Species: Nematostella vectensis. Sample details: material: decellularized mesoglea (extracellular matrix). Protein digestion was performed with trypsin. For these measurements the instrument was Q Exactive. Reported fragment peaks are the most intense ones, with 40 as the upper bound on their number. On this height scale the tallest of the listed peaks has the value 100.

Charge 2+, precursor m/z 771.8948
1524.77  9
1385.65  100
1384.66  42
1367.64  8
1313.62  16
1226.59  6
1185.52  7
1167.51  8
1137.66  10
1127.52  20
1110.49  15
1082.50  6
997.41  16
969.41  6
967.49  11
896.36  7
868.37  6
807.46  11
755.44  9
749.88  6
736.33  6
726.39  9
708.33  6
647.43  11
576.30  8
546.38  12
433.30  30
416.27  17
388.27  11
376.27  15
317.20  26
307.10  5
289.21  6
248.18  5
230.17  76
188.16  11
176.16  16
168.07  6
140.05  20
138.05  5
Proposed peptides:
1. [+229.1629]-SVC[+57.0215]C[+57.0215]C[+57.0215]TLGK[+229.1629]	0.99
Modifications: a TMT 6/10/11-plex tag on the N-terminus, carbamidomethylation on C3, carbamidomethylation on C4, carbamidomethylation on C5 and a TMT 6/10/11-plex tag on K9 | Error: -1.3 ppm | Share of listed intensity explained: 54% | Backbone bonds with an ion: 8 of 8 | Source protein: Uncharacterized protein (NEMVEDRAFT_v1g212, A7SBZ1) | Organism: Nematostella vectensis | Order not shown by the fragments: none
Fragment matches: 376.27 -> y1 | 433.30 -> y2 | 546.38 -> y3 | 647.43 -> y4 | 807.46 -> y5 | 967.49 -> y6 | 1127.52 -> y7 | 1226.59 -> y8 | 317.20 -> b1 | 416.27 -> b2 | 576.30 -> b3 | 736.33 -> b4 | 896.36 -> b5 | 997.41 -> b6 | 1110.49 -> b7 | 1167.51 -> b8 | 289.21 -> a1 | 388.27 -> a2 | 708.33 -> a4 | 868.37 -> a5 | 969.41 -> a6 | 1082.50 -> a7 | 230.17 -> tag ion